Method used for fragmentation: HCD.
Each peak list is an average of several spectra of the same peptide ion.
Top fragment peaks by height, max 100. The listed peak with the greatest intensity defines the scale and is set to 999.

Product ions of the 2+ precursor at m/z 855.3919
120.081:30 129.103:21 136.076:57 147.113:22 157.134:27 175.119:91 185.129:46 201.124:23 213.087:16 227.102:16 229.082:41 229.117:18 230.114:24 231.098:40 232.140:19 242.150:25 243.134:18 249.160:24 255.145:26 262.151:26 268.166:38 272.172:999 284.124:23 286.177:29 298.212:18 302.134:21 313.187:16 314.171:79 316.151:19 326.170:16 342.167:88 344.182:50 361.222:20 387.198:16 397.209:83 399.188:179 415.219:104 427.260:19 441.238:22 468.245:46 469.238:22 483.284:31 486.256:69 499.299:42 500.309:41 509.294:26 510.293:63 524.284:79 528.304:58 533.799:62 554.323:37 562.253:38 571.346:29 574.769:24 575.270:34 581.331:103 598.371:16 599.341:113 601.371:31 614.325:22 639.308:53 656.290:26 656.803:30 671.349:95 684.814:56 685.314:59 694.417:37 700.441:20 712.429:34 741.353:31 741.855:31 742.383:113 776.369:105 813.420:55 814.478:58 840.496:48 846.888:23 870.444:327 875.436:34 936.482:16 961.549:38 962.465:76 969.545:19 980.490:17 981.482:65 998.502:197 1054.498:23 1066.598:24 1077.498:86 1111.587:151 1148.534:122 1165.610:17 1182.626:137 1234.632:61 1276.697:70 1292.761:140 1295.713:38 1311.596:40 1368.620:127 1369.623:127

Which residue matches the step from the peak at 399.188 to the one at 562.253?
Difference 163.065, in line with tyrosine (Y) (residue mass 163.063).

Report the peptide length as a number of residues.
Length: 15 residues.

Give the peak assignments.
175.119 y1 +R, 262.151 y2 +S, 361.222 y3 +V, 524.284 y4 +Y, 639.308 y5 +D, 776.369 y6 +H, 875.436 y7 +V, 962.465 y8 +S, 1077.498 y9 +D, 1148.534 y10 +A, 574.769 y10++, 1311.596 y11 +Y, 1368.620 y12 +G, 684.814 y12++, 741.353 y13++ +I, 229.082 b2 +[+27.9949]-EA, 342.167 b3 +I, 399.188 b4 +G, 562.253 b5 +Y, 314.171 a3, 846.888 prec-NH3++, 242.150 internal-AIG, 284.124 internal-DSV-H2O, 302.134 internal-DSV, 136.076 Imm-Y, 575.270 y10++ M+1, 685.314 y12++ M+1, 741.855 y13++ M+1, 1369.623 y12 M+1

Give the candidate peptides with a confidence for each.
[+27.9949]-EAIGYADSVHDYVSR
Confidence: almost certain, 99%

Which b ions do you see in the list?
b2, b3, b4 and b5.

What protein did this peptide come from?
Bacterioferritin (bfr, P0ABD3), residues 103 to 117.

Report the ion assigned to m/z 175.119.
The peak at m/z 175.119 comes from y1, that is, the last residue (R), charge 1+.

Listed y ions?
y1, y2, y3, y4, y5, y6, y7, y8, y9, y10, y11, y12 and y13.